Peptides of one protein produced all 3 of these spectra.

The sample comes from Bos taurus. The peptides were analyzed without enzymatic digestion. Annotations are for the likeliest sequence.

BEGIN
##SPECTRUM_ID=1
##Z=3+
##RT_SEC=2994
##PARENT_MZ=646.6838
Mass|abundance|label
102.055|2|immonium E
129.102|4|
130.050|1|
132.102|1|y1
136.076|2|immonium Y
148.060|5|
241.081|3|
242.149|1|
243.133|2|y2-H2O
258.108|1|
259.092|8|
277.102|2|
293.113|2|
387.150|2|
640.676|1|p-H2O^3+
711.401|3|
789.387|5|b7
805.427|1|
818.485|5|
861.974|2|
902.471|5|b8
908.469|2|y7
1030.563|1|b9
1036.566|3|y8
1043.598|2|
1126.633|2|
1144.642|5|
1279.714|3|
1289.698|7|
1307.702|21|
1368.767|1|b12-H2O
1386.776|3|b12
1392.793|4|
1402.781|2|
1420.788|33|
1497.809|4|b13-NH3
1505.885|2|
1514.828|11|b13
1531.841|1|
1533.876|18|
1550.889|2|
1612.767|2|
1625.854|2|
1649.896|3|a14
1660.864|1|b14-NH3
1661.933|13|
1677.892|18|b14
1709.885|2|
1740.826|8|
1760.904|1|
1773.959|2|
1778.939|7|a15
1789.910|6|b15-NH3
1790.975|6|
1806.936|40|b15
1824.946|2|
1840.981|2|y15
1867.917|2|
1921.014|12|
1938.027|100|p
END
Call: PSDRVYALKDKLQYEL
Conf.: 99%
Probable second peptide in the scan: VKRGTYLPQTYIIQEE/3 at m/z 646.68, with y1 148.060, y2 277.102, b7 818.485, b9 1043.598, b10 1144.642, b11 1307.702, b12 1420.788, b13 1533.876, b14 1661.933, b15 1790.975

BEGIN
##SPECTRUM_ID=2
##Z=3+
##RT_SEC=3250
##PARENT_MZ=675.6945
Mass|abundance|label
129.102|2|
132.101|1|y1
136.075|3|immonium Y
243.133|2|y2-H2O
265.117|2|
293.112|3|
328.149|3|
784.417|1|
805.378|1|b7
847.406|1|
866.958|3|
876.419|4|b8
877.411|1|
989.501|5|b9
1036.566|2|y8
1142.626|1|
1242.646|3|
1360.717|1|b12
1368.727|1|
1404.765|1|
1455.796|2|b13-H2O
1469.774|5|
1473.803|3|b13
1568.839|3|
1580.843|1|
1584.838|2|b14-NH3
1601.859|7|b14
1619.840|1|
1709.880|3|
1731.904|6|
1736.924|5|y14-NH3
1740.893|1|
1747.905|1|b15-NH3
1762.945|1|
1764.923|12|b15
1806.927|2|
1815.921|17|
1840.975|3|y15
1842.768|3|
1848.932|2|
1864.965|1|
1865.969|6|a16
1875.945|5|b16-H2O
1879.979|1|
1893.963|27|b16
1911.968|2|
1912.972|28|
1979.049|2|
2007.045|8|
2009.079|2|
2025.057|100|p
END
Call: SPSDRVYALKDKLQYEL
Conf.: 99%

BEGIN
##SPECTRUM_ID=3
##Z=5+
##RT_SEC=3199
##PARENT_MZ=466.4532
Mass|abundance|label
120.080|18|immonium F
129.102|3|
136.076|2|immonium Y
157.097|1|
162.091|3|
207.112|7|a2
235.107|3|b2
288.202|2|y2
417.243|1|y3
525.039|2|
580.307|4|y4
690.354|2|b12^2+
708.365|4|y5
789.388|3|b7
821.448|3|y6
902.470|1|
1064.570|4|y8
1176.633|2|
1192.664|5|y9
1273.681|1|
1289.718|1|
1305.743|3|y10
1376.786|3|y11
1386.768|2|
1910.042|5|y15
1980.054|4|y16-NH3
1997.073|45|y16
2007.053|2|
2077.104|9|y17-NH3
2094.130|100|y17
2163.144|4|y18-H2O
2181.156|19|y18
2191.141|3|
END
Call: FSPSDRVYALKDKLQYELR
Conf.: 99%

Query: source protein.
Interleukin 21 receptor (IL21R, E1BBE5).

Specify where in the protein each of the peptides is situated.
FSPSDRVYALKDKLQYELR (144-162), SPSDRVYALKDKLQYEL (145-161), PSDRVYALKDKLQYEL (146-161).

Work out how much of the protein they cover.
19 of 531 residues, which is 4%.